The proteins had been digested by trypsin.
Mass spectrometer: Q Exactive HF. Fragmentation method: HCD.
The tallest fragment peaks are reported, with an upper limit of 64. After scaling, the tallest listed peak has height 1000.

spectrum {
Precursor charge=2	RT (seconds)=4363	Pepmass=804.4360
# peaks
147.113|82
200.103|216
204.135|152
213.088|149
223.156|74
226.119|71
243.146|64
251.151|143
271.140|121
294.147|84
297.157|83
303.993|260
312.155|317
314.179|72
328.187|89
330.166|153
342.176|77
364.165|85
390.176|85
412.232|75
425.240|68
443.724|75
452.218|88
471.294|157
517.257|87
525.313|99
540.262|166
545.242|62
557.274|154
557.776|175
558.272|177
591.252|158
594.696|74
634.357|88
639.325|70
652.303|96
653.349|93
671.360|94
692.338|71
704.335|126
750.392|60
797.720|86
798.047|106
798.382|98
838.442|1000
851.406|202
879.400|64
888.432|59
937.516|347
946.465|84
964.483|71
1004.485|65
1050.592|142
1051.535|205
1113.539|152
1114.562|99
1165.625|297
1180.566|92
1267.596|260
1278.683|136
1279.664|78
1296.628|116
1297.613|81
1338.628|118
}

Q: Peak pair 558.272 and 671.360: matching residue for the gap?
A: The gap is 113.088, which matches leucine or isoleucine (L/I), residue mass 113.084.

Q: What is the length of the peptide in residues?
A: Number of residues: 14.

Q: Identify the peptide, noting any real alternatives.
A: ETVLDIVPTDIHQK [very strong]

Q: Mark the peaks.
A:
838.442: y7
937.516: y8
312.155: b3-H2O
1165.625: y10
558.272: b5
540.262: b5-H2O
330.166: b3
213.088: b2-H2O
1050.592: y9
525.313: y4
671.360: b6
653.349: b6-H2O
328.187: internal VLD
147.113: y1
412.232: y3
692.338: internal PTDIHQ
425.240: b4-H2O
Likely also present: AGAAASESLFISNHAY (2+), giving b3 200.103, b4 271.140, b5 342.176, y3 390.176, y5 591.252, y6 704.335, y7 851.406, y8 964.483, y10 1180.566, y11 1267.596, y12 1338.628